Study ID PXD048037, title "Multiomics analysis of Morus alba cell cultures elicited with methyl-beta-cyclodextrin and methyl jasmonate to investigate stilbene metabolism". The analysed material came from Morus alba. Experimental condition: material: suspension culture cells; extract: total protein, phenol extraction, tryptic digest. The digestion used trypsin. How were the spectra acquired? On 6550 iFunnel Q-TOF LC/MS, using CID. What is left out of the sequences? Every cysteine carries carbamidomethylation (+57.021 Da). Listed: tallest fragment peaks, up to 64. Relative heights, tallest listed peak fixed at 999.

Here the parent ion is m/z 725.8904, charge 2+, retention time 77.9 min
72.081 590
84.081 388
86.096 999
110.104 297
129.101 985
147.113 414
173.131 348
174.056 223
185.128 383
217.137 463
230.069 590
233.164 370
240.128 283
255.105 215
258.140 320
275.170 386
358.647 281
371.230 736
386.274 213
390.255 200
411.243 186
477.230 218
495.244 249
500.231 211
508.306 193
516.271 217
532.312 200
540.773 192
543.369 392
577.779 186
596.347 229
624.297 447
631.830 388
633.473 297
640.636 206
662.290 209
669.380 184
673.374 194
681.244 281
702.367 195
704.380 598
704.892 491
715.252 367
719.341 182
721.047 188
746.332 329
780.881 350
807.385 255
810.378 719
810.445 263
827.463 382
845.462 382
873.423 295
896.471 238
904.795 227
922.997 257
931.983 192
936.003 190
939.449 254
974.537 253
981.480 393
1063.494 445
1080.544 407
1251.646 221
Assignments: Imm-V = 72.081; Imm-K-NH3 = 84.081; Imm-L/I = 86.096; y1-H2O = 129.101; y1 = 147.113; a2 = 173.131; b3 = 258.140; y2 = 275.170; b4 = 371.230; y4 = 477.230; y8++ = 540.773; y5 = 624.297; y6 = 810.378; b7-NH3 = 810.445; b7 = 827.463; b8 = 974.537; y7 = 981.480; y8 = 1080.544
Putative peptide: VTGIVK(+43.01)WFSDQK
How sure: 90%
Calculated monoisotopic mass: 1449.7616 Da | Share of listed intensity explained: 39% | Bond coverage: 8 of 11 | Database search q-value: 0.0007 | Measured neutral mass: 1449.766 Da